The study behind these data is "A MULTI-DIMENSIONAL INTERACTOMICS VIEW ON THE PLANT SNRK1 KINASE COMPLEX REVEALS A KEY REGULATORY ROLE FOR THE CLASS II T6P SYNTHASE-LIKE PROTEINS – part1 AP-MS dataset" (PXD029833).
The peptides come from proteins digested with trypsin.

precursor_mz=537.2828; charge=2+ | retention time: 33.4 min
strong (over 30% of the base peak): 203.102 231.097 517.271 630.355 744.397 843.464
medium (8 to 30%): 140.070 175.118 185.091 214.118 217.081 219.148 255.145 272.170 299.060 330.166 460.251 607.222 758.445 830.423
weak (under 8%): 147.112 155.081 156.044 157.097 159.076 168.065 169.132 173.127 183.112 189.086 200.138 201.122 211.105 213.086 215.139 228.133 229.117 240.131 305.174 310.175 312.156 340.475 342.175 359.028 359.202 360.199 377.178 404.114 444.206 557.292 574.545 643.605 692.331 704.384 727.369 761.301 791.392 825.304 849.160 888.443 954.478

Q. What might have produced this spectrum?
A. TEVNLGTSPR (confidence 99%)

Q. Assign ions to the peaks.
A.
- int. SP-CO, 157.097
- int. GT, 159.076
- y1, 175.118
- int. SP, 185.091
- int. TS, 189.086
- int. NL-CO, 200.138
- int. EV-CO, 201.122
- a2, 203.102
- int. EV-H2O, 211.105
- b2-H2O, 213.086
- int. VN, 214.118
- int. NL, 228.133
- int. EV, 229.117
- b2, 231.097
- y2-NH3, 255.145
- y2, 272.170
- b3-H2O, 312.156
- b3, 330.166
- y3-NH3, 342.175
- y3, 359.202
- b4, 444.206
- y4, 460.251
- y5, 517.271
- b5, 557.292
- y6, 630.355
- y7-NH3, 727.369
- y7, 744.397
- y8, 843.464

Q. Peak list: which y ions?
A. y1, y2, y3, y4, y5, y6, y7 and y8.

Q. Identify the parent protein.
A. Transcriptional corepressor LEUNIG_HOMOLOG (LUH, O48847), residues 204 to 213; number of other genes with the same peptide: 3.